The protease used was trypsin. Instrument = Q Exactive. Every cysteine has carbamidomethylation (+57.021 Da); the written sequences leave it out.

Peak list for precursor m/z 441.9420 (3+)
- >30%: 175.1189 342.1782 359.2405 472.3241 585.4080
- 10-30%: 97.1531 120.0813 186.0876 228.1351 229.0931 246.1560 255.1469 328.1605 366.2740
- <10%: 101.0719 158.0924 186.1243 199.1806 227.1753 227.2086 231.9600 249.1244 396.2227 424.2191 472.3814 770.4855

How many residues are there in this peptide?
It contains 12 residues.

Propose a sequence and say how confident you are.
INNVLGQILLAR (0.99)

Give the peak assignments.
imm(Q) 101.0719; y_1-NH3 158.0924; y_1 175.1189; internal-GQ 186.0876; internal-IL-CO 199.1806; internal-IL 227.1753; b_2 228.1351; internal-NN 229.0931; y_2 246.1560; internal-NNV 328.1605; b_3 342.1782; y_3 359.2405; b_4-NH3 424.2191; y_4 472.3241; y_5 585.4080; y_7 770.4855

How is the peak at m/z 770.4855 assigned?
The peak at m/z 770.4855 is y_7: the last 7 residues (GQILLAR), charge 1+.

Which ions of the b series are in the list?
b2 and b3.

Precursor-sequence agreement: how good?
Expected m/z 441.9417; deviation +0.6 ppm.

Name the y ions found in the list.
y1, y2, y3, y4, y5 and y7.